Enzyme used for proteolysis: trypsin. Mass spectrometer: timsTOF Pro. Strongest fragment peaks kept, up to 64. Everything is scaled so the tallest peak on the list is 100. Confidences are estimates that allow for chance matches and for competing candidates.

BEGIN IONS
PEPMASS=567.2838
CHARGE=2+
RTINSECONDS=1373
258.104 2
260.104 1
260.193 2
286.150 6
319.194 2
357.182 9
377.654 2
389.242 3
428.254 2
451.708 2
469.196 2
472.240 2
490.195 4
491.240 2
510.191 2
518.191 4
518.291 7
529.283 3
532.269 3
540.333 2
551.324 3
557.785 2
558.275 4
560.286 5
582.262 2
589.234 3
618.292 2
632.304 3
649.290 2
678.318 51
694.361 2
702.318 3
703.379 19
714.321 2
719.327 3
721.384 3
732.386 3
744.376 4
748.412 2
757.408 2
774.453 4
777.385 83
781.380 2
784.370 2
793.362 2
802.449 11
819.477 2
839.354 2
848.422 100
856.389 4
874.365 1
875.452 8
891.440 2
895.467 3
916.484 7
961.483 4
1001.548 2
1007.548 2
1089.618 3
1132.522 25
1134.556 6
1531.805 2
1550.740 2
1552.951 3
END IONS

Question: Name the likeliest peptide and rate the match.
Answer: N[+0.9840]GLAVC[+57.0215]EEIK
Confidence in the match: high, 95%
Could also be: none

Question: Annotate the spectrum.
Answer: b(4) (357.18), y(3) (389.24), int(VC[+57.0215]EE) (518.19), y(4) (518.29), precursor-H2O++ (558.28), y(5) (678.32), y(6) (777.39), y(7) (848.42), b(8) (874.37)

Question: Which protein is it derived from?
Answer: Dynein light chain (AM587_10016995, W2KLH1), residues 48 to 57.

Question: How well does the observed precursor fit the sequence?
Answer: Calculated m/z: 567.2790; error: +8.5 ppm.

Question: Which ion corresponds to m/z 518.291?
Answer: You are looking at y(4) at m/z 518.291, which corresponds to the last 4 residues (EEIK), charge 1+.

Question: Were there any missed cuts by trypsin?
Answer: Missed cleavages: none.